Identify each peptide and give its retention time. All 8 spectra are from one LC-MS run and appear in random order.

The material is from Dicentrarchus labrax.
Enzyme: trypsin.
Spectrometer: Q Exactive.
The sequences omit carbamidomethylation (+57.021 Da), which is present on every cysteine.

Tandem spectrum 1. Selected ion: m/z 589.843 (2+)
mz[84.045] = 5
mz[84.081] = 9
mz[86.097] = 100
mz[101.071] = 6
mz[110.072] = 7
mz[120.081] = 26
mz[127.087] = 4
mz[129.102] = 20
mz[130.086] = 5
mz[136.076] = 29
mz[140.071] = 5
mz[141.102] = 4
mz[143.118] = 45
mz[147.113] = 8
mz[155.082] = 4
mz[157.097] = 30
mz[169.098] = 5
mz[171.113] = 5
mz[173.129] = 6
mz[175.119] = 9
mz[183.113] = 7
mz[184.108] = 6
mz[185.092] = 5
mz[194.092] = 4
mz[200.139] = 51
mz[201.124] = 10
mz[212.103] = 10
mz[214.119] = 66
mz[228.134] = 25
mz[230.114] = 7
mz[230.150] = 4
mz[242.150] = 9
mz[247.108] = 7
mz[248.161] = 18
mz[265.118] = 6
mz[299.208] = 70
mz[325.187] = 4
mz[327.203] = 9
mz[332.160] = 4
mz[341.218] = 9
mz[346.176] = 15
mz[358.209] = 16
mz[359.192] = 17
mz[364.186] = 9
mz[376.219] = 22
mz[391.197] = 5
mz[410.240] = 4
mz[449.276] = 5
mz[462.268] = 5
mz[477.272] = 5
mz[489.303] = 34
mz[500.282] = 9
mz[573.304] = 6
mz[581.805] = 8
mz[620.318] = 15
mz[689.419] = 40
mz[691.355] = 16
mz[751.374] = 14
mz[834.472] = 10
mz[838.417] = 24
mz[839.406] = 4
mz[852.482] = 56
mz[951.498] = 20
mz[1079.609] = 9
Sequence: VGGIYTVIQTK
Estimated confidence: confident, 99%
Identified fragments: Imm-Q-NH3 (84.05), Imm-K-NH3 (84.08), Imm-L/I (86.10), Imm-Q (101.07), a2 (129.10), y1-NH3 (130.09), Imm-Y (136.08), internal-GI-CO (143.12), y1 (147.11), b2 (157.10), internal-GI (171.11), internal-TV-CO (173.13), internal-TV-H2O (183.11), internal-TV (201.12), internal-QT-H2O (212.10), b3 (214.12), internal-GGI (228.13), internal-QT (230.11), y2-H2O (230.15), internal-IQ (242.15), internal-YT-H2O (247.11), y2 (248.16), internal-YT (265.12), a4 (299.21), b4 (327.20), internal-VIQ (341.22), internal-YTV-H2O (346.18), y3-H2O (358.21), y3-NH3 (359.19), internal-YTV (364.19), y3 (376.22), internal-GGIY (391.20), internal-IYTV (477.27), y4 (489.30), b6-H2O (573.30), y6 (689.42), y7-H2O (834.47), y7 (852.48), y10 (1079.61)
RT (min): 68.3

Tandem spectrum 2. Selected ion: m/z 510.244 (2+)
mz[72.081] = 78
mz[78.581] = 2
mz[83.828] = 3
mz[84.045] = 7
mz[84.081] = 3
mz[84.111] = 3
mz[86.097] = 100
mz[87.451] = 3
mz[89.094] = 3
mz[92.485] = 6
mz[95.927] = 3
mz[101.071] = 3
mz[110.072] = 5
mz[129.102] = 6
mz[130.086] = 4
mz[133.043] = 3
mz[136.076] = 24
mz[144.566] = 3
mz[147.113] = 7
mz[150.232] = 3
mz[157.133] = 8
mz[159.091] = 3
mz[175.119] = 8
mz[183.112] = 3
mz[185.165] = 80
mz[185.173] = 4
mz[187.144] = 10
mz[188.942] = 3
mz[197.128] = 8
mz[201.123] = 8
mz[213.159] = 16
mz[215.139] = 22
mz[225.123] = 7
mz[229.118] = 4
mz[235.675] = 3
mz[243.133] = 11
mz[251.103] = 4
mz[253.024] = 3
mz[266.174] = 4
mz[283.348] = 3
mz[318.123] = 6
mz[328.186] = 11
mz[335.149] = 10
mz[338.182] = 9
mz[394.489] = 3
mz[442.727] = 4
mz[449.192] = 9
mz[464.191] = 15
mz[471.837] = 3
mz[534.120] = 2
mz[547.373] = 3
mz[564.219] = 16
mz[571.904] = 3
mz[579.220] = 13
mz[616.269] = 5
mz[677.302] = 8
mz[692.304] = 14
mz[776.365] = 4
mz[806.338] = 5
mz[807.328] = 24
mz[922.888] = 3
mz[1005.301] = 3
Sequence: VIDIDECR
Estimated confidence: confident, 99%
Identified fragments: Imm-V (72.08), Imm-E-H2O (84.05), Imm-L/I (86.10), Imm-C(cam) (133.04), y1 (175.12), a2 (185.17), internal-ID-CO (201.12), b2 (213.16), internal-ID (229.12), y2-NH3 (318.12), b3 (328.19), y2 (335.15), y3 (464.19), y4 (579.22), y5 (692.30), y6 (807.33)
RT (min): 40.1

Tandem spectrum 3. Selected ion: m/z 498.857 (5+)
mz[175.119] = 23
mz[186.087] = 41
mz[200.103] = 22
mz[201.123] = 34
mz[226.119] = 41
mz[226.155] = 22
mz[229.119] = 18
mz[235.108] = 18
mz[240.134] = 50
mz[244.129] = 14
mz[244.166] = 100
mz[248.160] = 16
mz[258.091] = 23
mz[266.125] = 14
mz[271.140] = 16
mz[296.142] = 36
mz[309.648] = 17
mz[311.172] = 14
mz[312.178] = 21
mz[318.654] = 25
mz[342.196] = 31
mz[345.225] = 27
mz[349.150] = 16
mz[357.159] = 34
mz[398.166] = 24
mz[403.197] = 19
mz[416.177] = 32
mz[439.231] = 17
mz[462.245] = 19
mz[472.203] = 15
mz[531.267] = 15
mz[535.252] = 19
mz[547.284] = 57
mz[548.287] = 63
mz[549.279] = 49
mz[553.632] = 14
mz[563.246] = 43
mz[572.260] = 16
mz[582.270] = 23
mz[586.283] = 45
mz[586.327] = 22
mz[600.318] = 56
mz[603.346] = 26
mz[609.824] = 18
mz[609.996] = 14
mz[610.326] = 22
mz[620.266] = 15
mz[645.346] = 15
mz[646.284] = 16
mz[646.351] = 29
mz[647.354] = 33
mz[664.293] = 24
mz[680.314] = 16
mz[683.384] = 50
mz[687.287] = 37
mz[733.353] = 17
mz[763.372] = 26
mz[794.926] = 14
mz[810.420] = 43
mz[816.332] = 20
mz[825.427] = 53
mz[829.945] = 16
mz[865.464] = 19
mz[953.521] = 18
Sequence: GDKDFTPAAAQVAHQKPQPCVPK
Estimated confidence: confident, 99%
Identified fragments: y2-H2O (226.16), internal-PAA (240.13), y2 (244.17), internal-AAQ (271.14), internal-PAAA (311.17), internal-PCV (357.16), b4-H2O (398.17), b4 (416.18), internal-PAAAQ (439.23), a5 (535.25), y15^3 (553.63), b5 (563.25), internal-PQPCV (582.27), y5 (600.32), y10^2 (609.82), y10^2 M+1 (610.33), y11^2 (645.35), b6-H2O (646.28), b6 (664.29), y7 (825.43), y15^2 (829.95), y16^2 (865.46), y8 (953.52)
RT (min): 35.3

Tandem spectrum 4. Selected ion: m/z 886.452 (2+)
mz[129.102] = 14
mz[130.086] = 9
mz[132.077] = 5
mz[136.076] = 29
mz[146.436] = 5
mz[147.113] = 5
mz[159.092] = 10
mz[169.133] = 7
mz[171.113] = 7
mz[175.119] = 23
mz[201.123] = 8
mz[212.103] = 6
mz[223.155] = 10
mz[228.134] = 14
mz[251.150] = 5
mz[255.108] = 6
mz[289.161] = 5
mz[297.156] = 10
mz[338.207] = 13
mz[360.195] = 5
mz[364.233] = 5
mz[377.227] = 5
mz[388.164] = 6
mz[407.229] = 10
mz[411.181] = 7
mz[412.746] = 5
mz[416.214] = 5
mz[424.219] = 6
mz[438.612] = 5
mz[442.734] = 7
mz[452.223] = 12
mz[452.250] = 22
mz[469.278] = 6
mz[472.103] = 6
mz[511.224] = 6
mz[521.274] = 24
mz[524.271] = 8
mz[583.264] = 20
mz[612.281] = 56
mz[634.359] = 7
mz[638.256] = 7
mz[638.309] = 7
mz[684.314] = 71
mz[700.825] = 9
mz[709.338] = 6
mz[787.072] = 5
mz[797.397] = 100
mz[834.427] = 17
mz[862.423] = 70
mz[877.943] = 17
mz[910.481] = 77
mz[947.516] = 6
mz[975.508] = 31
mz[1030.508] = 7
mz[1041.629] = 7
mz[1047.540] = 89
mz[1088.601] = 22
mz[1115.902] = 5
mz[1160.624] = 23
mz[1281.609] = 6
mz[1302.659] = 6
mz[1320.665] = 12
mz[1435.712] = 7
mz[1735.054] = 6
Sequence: (-17.03)-QLLNCLHIITMYNR
Estimated confidence: confident, 99%
Identified fragments: Imm-Y (136.08), y1 (175.12), internal-LH-CO (223.16), internal-LN (228.13), internal-LH (251.15), y2 (289.16), b3 (338.21), internal-LHI (364.23), internal-LNC (388.16), internal-CLH (411.18), y3 (452.22), b4 (452.25), y8^2 (524.27), y4 (583.26), b5 (612.28), y5 (684.31), y11-NH3^2 (709.34), y6 (797.40), a7 (834.43), b7 (862.42), p-NH3^2 (877.94), y7 (910.48), a8 (947.52), b8 (975.51), y8-NH3 (1030.51), y8 (1047.54), b9 (1088.60), y9 (1160.62), b11-H2O (1302.66)
RT (min): 140.3

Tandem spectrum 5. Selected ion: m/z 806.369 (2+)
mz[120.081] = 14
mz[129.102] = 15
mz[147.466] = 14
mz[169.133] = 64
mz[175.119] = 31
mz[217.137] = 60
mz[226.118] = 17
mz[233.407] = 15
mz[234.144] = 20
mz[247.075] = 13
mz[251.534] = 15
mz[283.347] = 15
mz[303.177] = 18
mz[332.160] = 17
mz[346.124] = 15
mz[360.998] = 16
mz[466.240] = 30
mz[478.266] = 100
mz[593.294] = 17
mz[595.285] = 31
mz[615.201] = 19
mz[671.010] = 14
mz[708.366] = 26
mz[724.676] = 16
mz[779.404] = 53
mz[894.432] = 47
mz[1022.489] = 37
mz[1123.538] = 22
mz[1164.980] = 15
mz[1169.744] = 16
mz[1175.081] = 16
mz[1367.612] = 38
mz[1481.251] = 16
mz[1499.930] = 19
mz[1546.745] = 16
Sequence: IMDETQDAIEYQR
Estimated confidence: confident, 99%
Identified fragments: y1 (175.12), a2 (217.14), internal-MD (247.08), y2 (303.18), a3 (332.16), internal-DET (346.12), y3 (466.24), y4 (595.29), y5 (708.37), y6 (779.40), y7 (894.43), y8 (1022.49), y9 (1123.54), y11 (1367.61)
RT (min): 59.7

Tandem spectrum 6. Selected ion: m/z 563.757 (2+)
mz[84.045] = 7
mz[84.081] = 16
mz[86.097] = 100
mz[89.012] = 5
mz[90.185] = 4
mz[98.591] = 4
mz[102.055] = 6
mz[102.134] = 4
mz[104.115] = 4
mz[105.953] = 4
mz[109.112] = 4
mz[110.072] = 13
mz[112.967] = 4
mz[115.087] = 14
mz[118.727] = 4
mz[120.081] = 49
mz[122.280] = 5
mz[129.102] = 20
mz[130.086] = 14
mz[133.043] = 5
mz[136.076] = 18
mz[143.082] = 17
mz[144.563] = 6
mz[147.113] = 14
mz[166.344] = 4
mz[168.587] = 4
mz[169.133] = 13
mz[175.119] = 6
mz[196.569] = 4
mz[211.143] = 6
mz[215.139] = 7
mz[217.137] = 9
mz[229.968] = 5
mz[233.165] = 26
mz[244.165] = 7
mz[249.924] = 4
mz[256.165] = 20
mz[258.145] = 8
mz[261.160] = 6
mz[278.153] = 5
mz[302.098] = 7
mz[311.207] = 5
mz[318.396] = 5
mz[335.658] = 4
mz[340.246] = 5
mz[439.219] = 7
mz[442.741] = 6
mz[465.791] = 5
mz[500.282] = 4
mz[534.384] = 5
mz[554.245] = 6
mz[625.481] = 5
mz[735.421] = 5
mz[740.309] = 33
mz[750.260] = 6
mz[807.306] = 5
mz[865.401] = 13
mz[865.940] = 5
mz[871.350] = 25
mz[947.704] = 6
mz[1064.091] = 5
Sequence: AALMGEDYEK
Estimated confidence: confident, 99%
Identified fragments: Imm-E-H2O (84.05), Imm-K-NH3 (84.08), Imm-L/I (86.10), Imm-E (102.06), a2 (115.09), y1-H2O (129.10), y1-NH3 (130.09), Imm-Y (136.08), b2 (143.08), y1 (147.11), b3 (256.17), y2-H2O (258.15), internal-GED (302.10), y3 (439.22), y4 (554.25), y6 (740.31), y7 (871.35)
RT (min): 42.0

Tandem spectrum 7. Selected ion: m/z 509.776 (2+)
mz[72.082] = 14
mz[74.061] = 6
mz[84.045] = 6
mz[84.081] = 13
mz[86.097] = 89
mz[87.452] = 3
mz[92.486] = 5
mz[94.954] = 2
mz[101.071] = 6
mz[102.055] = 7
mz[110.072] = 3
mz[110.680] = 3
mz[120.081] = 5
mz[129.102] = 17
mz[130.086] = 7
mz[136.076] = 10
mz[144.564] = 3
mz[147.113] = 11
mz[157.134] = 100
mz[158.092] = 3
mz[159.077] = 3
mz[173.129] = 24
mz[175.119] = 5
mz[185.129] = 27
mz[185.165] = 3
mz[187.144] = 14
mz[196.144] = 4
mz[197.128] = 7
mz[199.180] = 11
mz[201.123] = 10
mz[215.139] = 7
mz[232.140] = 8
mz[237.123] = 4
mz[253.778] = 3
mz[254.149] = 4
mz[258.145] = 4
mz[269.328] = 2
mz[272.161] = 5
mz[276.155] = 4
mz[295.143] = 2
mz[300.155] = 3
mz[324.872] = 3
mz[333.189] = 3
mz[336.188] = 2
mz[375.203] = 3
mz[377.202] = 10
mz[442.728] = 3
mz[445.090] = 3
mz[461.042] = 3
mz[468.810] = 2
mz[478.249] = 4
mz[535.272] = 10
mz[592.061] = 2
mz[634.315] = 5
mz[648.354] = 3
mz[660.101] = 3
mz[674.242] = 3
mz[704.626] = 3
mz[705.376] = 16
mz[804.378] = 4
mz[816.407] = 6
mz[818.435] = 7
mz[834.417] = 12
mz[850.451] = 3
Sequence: AIEGLGTTEK
Estimated confidence: confident, 99%
Identified fragments: Imm-T (74.06), Imm-E-H2O (84.05), Imm-K-NH3 (84.08), Imm-L/I (86.10), Imm-E (102.06), y1-H2O (129.10), y1-NH3 (130.09), y1 (147.11), a2 (157.13), internal-GT (159.08), b2 (185.13), internal-LGT-H2O (254.15), y2-H2O (258.15), internal-LGT (272.16), y2 (276.16), internal-IEG (300.16), y3 (377.20), y4 (478.25), y5 (535.27), y6 (648.35), y7 (705.38), y8-H2O (816.41), y8 (834.42)
RT (min): 32.2

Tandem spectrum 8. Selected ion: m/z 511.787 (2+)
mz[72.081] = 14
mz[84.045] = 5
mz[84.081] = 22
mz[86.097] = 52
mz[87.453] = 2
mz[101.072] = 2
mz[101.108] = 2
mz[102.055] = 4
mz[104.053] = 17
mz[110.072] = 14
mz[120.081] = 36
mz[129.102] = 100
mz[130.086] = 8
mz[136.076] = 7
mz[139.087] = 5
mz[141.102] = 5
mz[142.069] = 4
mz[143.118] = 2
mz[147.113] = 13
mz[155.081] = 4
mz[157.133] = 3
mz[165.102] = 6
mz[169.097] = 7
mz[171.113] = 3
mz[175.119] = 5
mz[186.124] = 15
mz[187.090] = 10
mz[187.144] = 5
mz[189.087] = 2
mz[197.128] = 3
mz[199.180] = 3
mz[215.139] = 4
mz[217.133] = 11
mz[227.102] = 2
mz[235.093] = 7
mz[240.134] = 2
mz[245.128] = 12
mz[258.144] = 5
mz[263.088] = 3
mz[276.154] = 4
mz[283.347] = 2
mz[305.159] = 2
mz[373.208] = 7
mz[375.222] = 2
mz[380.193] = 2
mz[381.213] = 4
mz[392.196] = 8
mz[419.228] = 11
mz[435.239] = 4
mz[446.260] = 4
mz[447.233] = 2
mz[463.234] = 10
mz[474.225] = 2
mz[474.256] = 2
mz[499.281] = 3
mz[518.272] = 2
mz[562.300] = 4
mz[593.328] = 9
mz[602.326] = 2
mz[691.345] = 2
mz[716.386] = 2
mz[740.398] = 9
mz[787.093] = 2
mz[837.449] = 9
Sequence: GKPFFAVEK
Estimated confidence: confident, 99%
Identified fragments: Imm-V (72.08), Imm-E-H2O (84.05), Imm-K-NH3 (84.08), Imm-K (101.11), Imm-E (102.06), Imm-F (120.08), y1-H2O (129.10), y1-NH3 (130.09), y1 (147.11), b2-NH3 (169.10), b2 (186.12), y2-H2O (258.14), y2 (276.15), y3 (375.22), internal-PFF (392.20), y7^2 (419.23), y4 (446.26), internal-PFFA (463.23), internal-PFFAV (562.30), y5 (593.33), internal-PFFAVE (691.35), y6 (740.40), y7 (837.45)
RT (min): 37.2